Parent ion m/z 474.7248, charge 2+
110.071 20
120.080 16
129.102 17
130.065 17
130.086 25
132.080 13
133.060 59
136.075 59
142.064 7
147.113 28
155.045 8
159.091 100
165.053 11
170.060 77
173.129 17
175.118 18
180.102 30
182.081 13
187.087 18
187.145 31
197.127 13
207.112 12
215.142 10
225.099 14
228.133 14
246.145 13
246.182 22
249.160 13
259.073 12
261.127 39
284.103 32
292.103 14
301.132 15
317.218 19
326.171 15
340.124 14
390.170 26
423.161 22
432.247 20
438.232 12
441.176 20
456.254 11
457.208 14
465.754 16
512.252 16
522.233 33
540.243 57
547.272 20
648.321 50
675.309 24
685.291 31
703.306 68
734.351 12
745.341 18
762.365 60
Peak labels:
133.060: y(1) +N
246.145: y(2) +I
225.099: b(2) +HS
340.124: b(3) +D
441.176: b(4) +T
540.243: b(5) +V
703.306: b(6) +Y
228.133: y(2)-H2O
423.161: b(4)-H2O
522.233: b(5)-H2O
685.291: b(6)-H2O
675.309: a(6)
110.071: immonium H
136.075: immonium Y
Candidate: HSDTVYIN - 0.99
PTMs: none
Elemental formula: C41H61N11O15
Mass error: +0.2 ppm
Bond coverage: 6 of 7
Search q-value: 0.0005
Measured neutral mass: 947.435 Da
Stretches of unproven order: H1-S2

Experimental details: Organism of origin: Arabidopsis thaliana. Sample details: material: leaf; extract: anti-GFP immunoprecipitate, on-bead tryptic digest. The peptides result from digestion with trypsin. Source instrument: LTQ Orbitrap.